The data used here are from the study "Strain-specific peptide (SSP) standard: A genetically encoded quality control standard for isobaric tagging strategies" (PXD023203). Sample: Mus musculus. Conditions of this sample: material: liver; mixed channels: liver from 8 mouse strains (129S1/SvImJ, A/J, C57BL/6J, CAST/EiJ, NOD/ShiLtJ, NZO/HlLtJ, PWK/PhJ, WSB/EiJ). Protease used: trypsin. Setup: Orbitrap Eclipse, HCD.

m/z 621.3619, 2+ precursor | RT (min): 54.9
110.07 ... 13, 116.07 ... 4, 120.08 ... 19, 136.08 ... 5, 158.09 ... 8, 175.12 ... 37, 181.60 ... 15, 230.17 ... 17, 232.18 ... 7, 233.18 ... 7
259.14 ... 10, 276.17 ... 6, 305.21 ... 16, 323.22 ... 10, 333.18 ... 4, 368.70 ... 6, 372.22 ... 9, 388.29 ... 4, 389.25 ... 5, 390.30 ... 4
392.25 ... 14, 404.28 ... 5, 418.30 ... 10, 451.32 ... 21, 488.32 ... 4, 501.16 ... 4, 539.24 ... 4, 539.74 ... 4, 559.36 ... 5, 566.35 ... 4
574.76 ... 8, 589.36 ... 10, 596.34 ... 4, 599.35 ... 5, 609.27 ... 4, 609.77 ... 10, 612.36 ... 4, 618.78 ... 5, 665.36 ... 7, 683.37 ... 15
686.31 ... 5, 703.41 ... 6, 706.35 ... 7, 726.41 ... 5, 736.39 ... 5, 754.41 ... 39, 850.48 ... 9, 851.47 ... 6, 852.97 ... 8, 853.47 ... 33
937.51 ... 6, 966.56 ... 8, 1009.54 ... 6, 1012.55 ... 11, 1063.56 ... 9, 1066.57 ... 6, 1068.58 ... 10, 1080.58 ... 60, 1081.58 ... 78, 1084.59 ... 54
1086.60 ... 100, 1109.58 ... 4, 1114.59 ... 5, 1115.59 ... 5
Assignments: 120.08 [imm. F]; 158.09 [y1-NH3]; 175.12 [y1]; 259.14 [y2-NH3]; 276.17 [y2]; 305.21 [tag ion]; 372.22 [y3-NH3]; 389.25 [y3]; 392.25 [b1]; 488.32 [y4]; 559.36 [y5]; 596.34 [b3]; 612.36 [precursor-H2O^2+]; 665.36 [b4-H2O]; 683.37 [b4]; 703.41 [y7]; 726.41 [a5]; 736.39 [b5-H2O]; 754.41 [b5]; 850.48 [y8]; 853.47 [b6]; 966.56 [b7]
Interpretation: [TMTpro]-SFGSAVLTR
Assignment confidence: 99%
Modifications: a TMTpro tag on the N-terminus | Elemental formula: C49[13C]7H93N13[15N]2O16 | Monoisotopic mass: 1240.7100 Da | Precursor mass error: -0.6 ppm | Explained intensity: 32% | Cleavages seen: 8 of 8 | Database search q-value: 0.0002 | Species: Mus musculus | Measured neutral mass: 1240.709 Da | Residues the ladder does not order: none